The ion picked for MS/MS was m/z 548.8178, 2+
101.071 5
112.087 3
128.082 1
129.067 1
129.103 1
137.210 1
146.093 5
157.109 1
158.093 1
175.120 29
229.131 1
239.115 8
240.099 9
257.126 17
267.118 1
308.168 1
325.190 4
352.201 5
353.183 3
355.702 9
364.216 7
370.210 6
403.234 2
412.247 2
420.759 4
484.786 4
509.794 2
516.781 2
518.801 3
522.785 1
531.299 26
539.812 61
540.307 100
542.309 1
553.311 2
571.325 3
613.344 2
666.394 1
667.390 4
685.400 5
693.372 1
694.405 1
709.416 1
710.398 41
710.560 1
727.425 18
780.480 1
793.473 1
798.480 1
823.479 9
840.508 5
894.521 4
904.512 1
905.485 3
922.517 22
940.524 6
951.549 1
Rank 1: QQIPARVER
Conf.: confident
Formula: C46H81N17O14; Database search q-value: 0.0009; Protein match: Carbon monoxide dehydrogenase (SAMN02745219_00981, A0A1M6DNC7); Protein positions: 190-198; Residues the ladder does not order: P4-R6
Annotation: precursor-17(2+) at 540.31, precursor-18(2+) at 539.81, y6-17 at 710.40, y1 at 175.12, b8 at 922.52, y6 at 727.43, b2 at 257.13, b2-17 at 240.10, y6-17(2+) at 355.70, y7-17 at 823.48, b2-18 at 239.12, y6(2+) at 364.22, b3 at 370.21, b3-18 at 352.20, y7 at 840.51, a1 at 101.07, a8 at 894.52, y7(2+) at 420.76, y8(2+) at 484.79, b8-17 at 905.49, b3-17 at 353.18, R-17 immonium at 112.09, int. PARVE at 553.31, y5-17 at 613.34, y3 at 403.23, y7-17(2+) at 412.25, b8-18 at 904.51, y8-17 at 951.55, y4-17 at 542.31, y6-18 at 709.42, b6 at 694.41, b7 at 793.47, y1-17 at 158.09, y1-18 at 157.11, a2 at 229.13

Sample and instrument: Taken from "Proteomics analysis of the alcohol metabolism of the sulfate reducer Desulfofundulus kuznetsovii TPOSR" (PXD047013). This sample is of Desulfofundulus sp. TPOSR origin. Recorded for this sample: strain: TPOSR (DSM 110707); genome: GCF_011393055.1; material: cells; treatment: methanol (20 mM) as electron donor; time: mid-exponential phase. Protein cleavage by trypsin. Instrument = Orbitrap Exploris 480; fragmentation = HCD.